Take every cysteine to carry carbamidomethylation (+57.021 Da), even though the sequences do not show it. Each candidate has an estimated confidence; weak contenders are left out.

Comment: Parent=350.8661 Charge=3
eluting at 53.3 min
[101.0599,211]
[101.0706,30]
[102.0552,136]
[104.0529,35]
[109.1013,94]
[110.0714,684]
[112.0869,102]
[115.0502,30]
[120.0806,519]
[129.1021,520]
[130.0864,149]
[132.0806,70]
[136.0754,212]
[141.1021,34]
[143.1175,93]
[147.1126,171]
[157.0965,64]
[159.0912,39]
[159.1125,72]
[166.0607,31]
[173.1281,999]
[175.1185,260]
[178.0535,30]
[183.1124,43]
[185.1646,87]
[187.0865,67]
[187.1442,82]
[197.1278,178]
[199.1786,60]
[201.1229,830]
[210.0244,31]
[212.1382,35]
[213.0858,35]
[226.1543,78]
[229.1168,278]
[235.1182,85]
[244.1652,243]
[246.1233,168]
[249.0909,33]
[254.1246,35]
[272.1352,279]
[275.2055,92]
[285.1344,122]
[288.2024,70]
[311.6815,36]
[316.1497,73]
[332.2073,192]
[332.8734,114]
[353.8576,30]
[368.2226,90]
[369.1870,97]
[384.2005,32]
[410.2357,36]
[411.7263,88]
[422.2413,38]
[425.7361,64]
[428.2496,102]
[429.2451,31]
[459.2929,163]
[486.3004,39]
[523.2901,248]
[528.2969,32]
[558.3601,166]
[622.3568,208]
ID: SLDLVTM[+15.9949]KK
Conf.: 0.99
Could also be: none
Formula: C45H83N11O15S; Calculated mass: 1049.5791 Da; Matched intensity: 42%; Cleavages seen: 7 of 8; Measured neutral mass: 1049.576 Da; Residues the ladder does not order: S1-L2
Peak identities: 104.0529 (immonium M), 129.1021 (y1-H2O+), 130.0864 (y1-NH3+), 147.1126 (y1+), 173.1281 (a2+), 183.1124 (b2-H2O+), 201.1229 (b2+), 275.2055 (y2+), 311.6815 (y5++), 316.1497 (b3+), 368.2226 (y6++), 422.2413 (y3+), 425.7361 (y7++), 459.2929 (y4-CH4SO+), 523.2901 (y4+), 528.2969 (b5+), 558.3601 (y5-CH4SO+), 622.3568 (y5+)

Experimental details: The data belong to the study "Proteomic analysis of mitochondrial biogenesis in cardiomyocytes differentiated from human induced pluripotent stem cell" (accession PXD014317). Organisms in this study: Homo sapiens and Mus musculus. The sample: material: heart; time: neonatal (postnatal day 1); extract: mitochondria-enriched protein extract. The proteins were cleaved with trypsin. The instrument was Q Exactive.